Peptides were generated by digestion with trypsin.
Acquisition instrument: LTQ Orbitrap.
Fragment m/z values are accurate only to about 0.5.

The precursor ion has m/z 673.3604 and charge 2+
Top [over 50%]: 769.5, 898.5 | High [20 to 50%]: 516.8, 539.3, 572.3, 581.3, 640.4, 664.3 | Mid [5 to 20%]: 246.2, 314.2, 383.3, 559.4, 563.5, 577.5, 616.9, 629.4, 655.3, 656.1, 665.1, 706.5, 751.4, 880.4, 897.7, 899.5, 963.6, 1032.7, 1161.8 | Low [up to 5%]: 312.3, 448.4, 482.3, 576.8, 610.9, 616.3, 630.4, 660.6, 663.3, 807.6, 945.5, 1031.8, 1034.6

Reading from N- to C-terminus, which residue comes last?
R = arginine.

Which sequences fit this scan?
- LAEK[+6.0201]EETGVAMR[+6.0201] - 99%

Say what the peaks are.
312.3 y2, 383.3 y3, 482.3 y4, 539.3 y5, 640.4 y6, 769.5 y7, 898.5 y8, 1032.7 y9, 516.8 y9^2, 1161.8 y10, 581.3 y10^2, 616.9 y11^2, 314.2 b3, 448.4 b4, 577.5 b5, 706.5 b6, 807.6 b7, 963.6 b9, 1034.6 b10, 751.4 y7-H2O, 880.4 y8-H2O, 559.4 b5-H2O, 945.5 b9-H2O, 664.3 p-H2O^2, 899.5 y8 13C